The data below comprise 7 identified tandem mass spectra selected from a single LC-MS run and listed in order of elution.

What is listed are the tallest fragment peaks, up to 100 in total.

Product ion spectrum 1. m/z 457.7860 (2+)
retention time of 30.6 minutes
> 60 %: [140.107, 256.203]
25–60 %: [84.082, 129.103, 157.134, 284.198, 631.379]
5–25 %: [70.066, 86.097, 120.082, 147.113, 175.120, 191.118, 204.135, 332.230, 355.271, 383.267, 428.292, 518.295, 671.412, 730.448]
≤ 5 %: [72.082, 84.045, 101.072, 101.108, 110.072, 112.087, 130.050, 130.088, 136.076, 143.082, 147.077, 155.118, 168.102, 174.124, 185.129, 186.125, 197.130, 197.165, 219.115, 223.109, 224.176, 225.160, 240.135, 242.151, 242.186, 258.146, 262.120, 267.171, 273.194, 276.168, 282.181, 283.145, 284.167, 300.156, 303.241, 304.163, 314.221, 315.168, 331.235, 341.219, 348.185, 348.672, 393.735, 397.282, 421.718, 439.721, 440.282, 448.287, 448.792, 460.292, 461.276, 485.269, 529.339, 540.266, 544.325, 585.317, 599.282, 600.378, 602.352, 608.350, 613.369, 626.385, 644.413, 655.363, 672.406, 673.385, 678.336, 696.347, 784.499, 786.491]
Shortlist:
* K[+56.0262]VLGEKGK [90%]
Mods: propionylation on K1
Elemental formula: C41H75N11O12
Precursor mass error: -2.4 ppm
Residues the ladder does not order: none
Fragment annotation: a2 at 256.203 | b2 at 284.198 | imm. K-NH3 at 84.082 | y1-H2O at 129.103 | y6 at 631.379 | a1 at 157.134 | imm. L/I at 86.097 | y5 at 518.295 | y3 at 332.230 | y1 at 147.113 | y7 at 730.448 | y2 at 204.135 | imm. V at 72.082 | y6-H2O at 613.369 | b2-NH3 at 267.171 | internal-EK-H2O at 240.135 | imm. K at 101.108 | y1-NH3 at 130.088 | b3 at 397.282 | internal-LGE at 300.156 | internal-GEK at 315.168 | y2-H2O at 186.125 | y3-H2O at 314.221 | y4 at 461.276 | imm. E-H2O at 84.045 | internal-EK at 258.146

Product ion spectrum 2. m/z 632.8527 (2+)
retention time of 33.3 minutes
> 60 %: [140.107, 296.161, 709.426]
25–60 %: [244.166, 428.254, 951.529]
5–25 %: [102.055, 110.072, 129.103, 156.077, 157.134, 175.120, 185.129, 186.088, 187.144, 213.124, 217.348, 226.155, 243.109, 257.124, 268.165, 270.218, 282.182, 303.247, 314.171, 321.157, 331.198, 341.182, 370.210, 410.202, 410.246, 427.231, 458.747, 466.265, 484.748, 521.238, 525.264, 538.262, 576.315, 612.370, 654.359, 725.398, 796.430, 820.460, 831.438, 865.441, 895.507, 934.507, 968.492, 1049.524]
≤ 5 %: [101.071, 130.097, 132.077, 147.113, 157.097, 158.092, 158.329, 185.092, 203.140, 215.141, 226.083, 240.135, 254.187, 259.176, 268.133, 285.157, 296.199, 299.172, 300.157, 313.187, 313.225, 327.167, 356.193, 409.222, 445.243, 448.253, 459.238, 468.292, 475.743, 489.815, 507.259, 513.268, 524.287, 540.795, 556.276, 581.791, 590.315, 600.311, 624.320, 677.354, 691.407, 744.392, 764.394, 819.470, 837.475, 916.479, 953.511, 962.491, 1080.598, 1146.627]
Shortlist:
* EK[+56.0262]NQPK[+56.0262]PSPK [90%]
Mods: propionylation on K2 and propionylation on K6
Elemental formula: C56H93N15O18
Precursor mass error: +6.8 ppm
Residues the ladder does not order: E1-K2
Fragment annotation: y6 at 709.426 | b2-H2O at 296.161 | y4 at 428.254 | y8 at 951.529 | y2 at 244.166 | b2 at 314.171 | b3-H2O at 410.202 | y7-NH3 at 820.460 | internal-PK[+56.0262] at 282.182 | internal-K[+56.0262]NQ at 427.231 | y1-H2O at 129.103 | internal-NQ at 243.109 | b7 at 934.507 | b4-H2O at 538.262 | y4-H2O at 410.246 | internal-PK[+56.0262]PS at 466.265 | b7-H2O^2 at 458.747 | y5 at 612.370 | y3 at 331.198 | a1 at 102.055 | y2-H2O at 226.155 | y3-H2O at 313.187 | b7-H2O at 916.479 | b7-NH3^2 at 459.238 | b4 at 556.276 | y7 at 837.475 | internal-PS at 185.092 | y1 at 147.113 | y7-H2O at 819.470 | internal-K[+56.0262]N at 299.172 | internal-PS-CO at 157.097 | imm. Q at 101.071 | internal-K[+56.0262]NQP at 524.287 | internal-PK[+56.0262]-CO at 254.187 | y6-H2O at 691.407 | b5^2 at 327.167

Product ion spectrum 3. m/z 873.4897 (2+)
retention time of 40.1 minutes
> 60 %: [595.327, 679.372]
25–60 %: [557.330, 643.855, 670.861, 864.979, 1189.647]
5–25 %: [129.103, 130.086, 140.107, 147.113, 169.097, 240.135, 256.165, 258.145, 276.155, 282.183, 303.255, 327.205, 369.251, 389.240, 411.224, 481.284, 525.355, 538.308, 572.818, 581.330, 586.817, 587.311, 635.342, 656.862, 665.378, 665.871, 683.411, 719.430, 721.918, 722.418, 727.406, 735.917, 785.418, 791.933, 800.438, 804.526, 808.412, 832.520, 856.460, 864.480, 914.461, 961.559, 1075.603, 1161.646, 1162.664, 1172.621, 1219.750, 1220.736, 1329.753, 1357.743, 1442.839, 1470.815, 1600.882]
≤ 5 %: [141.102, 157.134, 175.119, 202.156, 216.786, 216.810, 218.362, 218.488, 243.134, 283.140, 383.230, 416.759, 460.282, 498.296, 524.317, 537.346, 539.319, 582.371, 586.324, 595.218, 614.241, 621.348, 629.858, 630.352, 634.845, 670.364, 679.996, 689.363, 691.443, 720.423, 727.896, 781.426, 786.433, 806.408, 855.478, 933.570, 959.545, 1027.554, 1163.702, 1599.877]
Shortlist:
* K[+56.0262]AIRGHLENNPALEK [85%]
Mods: propionylation on K1
Elemental formula: C76H128N24O23
Precursor mass error: +3.7 ppm
Residues the ladder does not order: none
Fragment annotation: b10^2 at 595.327 | b12^2 at 679.372 | b10 at 1189.647 | b11^2 at 643.855 | y5 at 557.330 | precursor-NH3^2 at 864.979 | b12-NH3^2 at 670.861 | b14^2 at 800.438 | y3 at 389.240 | b13^2 at 735.917 | b9 at 1075.603 | b8 at 961.559 | b10-NH3^2 at 586.817 | b7 at 832.520 | a10 at 1161.646 | y2 at 276.155 | b12 at 1357.743 | y2-H2O at 258.145 | precursor-H2O^2 at 864.480 | internal-PALE at 411.224 | b13 at 1470.815 | b6 at 719.430 | y1 at 147.113 | b9^2 at 538.308 | y1-H2O at 129.103 | internal-PAL at 282.183 | b4 at 525.355 | b11-NH3^2 at 635.342 | internal-PA at 169.097 | b3 at 369.251 | a7 at 804.526 | y7 at 785.418 | y8 at 914.461 | b14-NH3^2 at 791.933 | b13-NH3^2 at 727.406 | b8^2 at 481.284 | b2 at 256.165 | b10-NH3 at 1172.621 | y1-NH3 at 130.086 | b14 M+1 at 1600.882 | a1 at 157.134 | b14 at 1599.877 | internal-LE at 243.134 | y4 at 460.282 | internal-PA-CO at 141.102 | b5 at 582.371 | y14^2 at 781.426 | b12-H2O^2 at 670.364 | y12^2 at 689.363 | a8 at 933.570 | y5-H2O at 539.319 | internal-NPA at 283.140 | y9 at 1027.554 | b11-H2O^2 at 634.845 | a6 at 691.443 | b7^2 at 416.759 | b10-H2O^2 at 586.324

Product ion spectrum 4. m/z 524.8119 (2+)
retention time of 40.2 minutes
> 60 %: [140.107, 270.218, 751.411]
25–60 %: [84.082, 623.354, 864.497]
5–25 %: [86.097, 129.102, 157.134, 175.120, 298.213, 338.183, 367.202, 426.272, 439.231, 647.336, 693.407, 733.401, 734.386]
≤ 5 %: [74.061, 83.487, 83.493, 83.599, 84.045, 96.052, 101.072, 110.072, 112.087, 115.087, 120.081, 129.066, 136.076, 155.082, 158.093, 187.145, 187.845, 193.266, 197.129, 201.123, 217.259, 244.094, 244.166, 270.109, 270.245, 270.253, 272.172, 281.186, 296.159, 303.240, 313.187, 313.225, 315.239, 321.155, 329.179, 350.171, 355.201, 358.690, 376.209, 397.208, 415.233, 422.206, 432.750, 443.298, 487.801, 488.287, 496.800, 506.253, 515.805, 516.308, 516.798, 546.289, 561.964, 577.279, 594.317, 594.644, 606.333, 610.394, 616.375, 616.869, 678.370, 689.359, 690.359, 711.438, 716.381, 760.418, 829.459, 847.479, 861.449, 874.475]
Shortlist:
* K[+56.0262]LQK[+56.0262]TYR [90%]
Mods: propionylation on K1 and propionylation on K4
Elemental formula: C48H81N13O13
Precursor mass error: +1.5 ppm
Residues the ladder does not order: none
Fragment annotation: y5 at 751.411 | a2 at 270.218 | y6 at 864.497 | y4 at 623.354 | a1 at 157.134 | b2 at 298.213 | y3 at 439.231 | y1 at 175.120 | y5-NH3 at 734.386 | b3 at 426.272 | y2 at 338.183 | y5-H2O at 733.401 | imm. L/I at 86.097 | y5-H2O^2 at 367.202 | imm. Q at 101.072 | y5^2 at 376.209 | b2-NH3 at 281.186 | imm. Y at 136.076 | y1-NH3 at 158.093 | y6^2 at 432.750 | y2-NH3 at 321.155 | imm. R-NH3 at 112.087 | imm. T at 74.061 | b4 at 610.394 | imm. Q-NH3 at 84.045 | internal-QK[+56.0262] at 313.187 | precursor-H2O^2 at 515.805 | y3-NH3 at 422.206 | b5 at 711.438

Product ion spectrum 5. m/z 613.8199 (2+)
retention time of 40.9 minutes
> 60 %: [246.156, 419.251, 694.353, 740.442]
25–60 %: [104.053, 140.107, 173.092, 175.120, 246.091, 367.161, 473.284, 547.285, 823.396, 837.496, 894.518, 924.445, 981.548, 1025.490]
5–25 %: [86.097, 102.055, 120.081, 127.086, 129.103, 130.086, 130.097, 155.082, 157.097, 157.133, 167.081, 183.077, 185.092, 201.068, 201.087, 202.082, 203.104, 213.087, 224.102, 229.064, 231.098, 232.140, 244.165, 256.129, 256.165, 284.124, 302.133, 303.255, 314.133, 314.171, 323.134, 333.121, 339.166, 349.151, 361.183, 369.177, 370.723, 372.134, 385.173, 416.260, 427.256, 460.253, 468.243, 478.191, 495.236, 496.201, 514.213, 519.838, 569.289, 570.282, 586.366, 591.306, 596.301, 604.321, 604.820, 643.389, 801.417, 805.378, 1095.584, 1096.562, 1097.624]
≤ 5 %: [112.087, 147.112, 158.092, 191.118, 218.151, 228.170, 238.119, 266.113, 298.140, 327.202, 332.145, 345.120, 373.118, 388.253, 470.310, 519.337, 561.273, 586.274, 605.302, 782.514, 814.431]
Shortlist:
* MNSGPPGLGGK[+56.0262]R [90%]
Mods: propionylation on K11
Elemental formula: C51H87N17O16S
Precursor mass error: +1.2 ppm
Residues the ladder does not order: G10-K11
Fragment annotation: y8^2 at 419.251 | y7 at 740.442 | y8 at 837.496 | y10 at 981.548 | imm. M at 104.053 | y9 at 894.518 | b2 at 246.091 | y1 at 175.120 | y4 at 473.284 | y6 at 643.389 | y7^2 at 370.723 | precursor-H2O^2 at 604.820 | b2-NH3 at 229.064 | b3 at 333.121 | imm. L/I at 86.097 | y11 at 1095.584 | internal-SGPP at 339.166 | y5 at 586.366 | y3 at 416.260 | b4-H2O at 372.134 | precursor-NH3^2 at 605.302 | imm. R-NH3 at 112.087 | y1-NH3 at 158.092 | b4-NH3 at 373.118

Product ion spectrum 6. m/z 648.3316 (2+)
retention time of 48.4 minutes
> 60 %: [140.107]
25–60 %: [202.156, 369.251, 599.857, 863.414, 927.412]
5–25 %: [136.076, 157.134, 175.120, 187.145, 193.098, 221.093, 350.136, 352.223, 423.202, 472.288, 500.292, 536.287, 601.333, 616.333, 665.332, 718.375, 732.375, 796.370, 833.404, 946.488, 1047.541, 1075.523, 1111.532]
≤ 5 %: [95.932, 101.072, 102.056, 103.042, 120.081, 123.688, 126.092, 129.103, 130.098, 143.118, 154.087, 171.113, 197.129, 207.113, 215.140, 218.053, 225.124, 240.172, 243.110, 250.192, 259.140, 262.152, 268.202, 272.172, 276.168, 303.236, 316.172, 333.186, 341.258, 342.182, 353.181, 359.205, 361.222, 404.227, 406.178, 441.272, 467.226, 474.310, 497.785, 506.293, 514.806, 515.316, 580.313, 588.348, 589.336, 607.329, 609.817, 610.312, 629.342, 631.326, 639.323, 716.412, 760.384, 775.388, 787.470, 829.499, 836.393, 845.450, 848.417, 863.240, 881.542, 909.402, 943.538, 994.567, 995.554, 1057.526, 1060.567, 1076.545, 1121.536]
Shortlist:
* K[+56.0262]K[+56.0262]MMEIM[+15.9949]TR [85%]
Mods: propionylation on K1, propionylation on K2 and oxidation on M7
Elemental formula: C54H98N14O16S3
Precursor mass error: +3.0 ppm
Residues the ladder does not order: none
Fragment annotation: y7-CH4SO at 863.414 | y7 at 927.412 | b2 at 369.251 | y6 at 796.370 | y6-CH4SO at 732.375 | b3 at 500.292 | a1 at 157.134 | y8-CH4SO at 1047.541 | y1 at 175.120 | y8 at 1111.532 | precursor-CH4SO^2 at 616.333 | y5 at 665.332 | y4 at 536.287 | y5-CH4SO at 601.333 | y3 at 423.202 | y4-CH4SO at 472.288 | b2-NH3 at 352.223 | y2 at 276.168 | y3-CH4SO at 359.205 | imm. E at 102.056 | precursor-H2O^2 at 639.323 | b4^2 at 316.172 | b4 at 631.326 | a2 at 341.258 | y7-H2O at 909.402 | y3-NH3 at 406.178 | y2-NH3 at 259.140 | b8 at 1121.536

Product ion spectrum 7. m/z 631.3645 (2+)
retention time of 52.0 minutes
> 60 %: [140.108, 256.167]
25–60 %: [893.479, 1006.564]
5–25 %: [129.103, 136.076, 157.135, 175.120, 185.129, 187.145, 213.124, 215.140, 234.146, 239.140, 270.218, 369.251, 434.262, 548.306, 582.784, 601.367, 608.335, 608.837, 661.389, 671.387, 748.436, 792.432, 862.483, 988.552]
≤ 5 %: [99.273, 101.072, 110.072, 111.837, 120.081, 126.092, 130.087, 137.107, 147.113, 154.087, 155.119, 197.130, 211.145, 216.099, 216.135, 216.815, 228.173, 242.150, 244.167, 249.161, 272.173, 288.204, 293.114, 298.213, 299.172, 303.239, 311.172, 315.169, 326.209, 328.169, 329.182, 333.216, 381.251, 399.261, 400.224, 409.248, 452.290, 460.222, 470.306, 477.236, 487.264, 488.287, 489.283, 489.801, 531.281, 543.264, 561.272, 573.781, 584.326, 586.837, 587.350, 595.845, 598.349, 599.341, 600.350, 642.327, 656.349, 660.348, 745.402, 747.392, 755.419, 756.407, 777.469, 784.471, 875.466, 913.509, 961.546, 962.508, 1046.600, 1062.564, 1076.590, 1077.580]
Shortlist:
* AK[+56.0262]LTMLNTVSK [90%]
Mods: propionylation on K2
Elemental formula: C55H100N14O17S
Precursor mass error: +2.6 ppm
Residues the ladder does not order: none
Fragment annotation: b2 at 256.167 | y9 at 1006.564 | y8 at 893.479 | b2-NH3 at 239.140 | b3 at 369.251 | y7 at 792.432 | y6 at 661.389 | y2 at 234.146 | y5 at 548.306 | y1-H2O at 129.103 | y9-H2O at 988.552 | y4 at 434.262 | internal-LT-CO at 187.145 | internal-K[+56.0262]L-CO at 270.218 | internal-LT at 215.140 | internal-K[+56.0262]LT-H2O at 381.251 | y3 at 333.216 | y8-H2O at 875.466 | y1 at 147.113 | internal-K[+56.0262]L at 298.213 | y5-NH3 at 531.281 | y10^2 at 595.845 | internal-LNT at 329.182 | a2 at 228.173 | internal-K[+56.0262]LT at 399.261 | internal-TMLN at 460.222 | y2-H2O at 216.135 | y10-H2O^2 at 586.837 | internal-NT at 216.099 | y1-NH3 at 130.087 | internal-LNT-H2O at 311.172 | b4-H2O at 452.290 | internal-LT-H2O at 197.130 | internal-NTV at 315.169

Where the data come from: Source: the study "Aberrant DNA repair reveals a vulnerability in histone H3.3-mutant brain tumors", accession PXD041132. The analysed material came from Homo sapiens. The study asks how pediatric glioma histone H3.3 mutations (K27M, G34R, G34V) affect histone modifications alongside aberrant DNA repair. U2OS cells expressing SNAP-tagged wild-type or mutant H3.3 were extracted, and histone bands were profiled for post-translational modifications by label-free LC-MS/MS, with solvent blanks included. Sample details: strain: U2OS; material: cells (histone gel bands from total extract). Proteins were subjected to digestion with trypsin. Mass spectrometer: Q Exactive HF. Fragmentation method: HCD.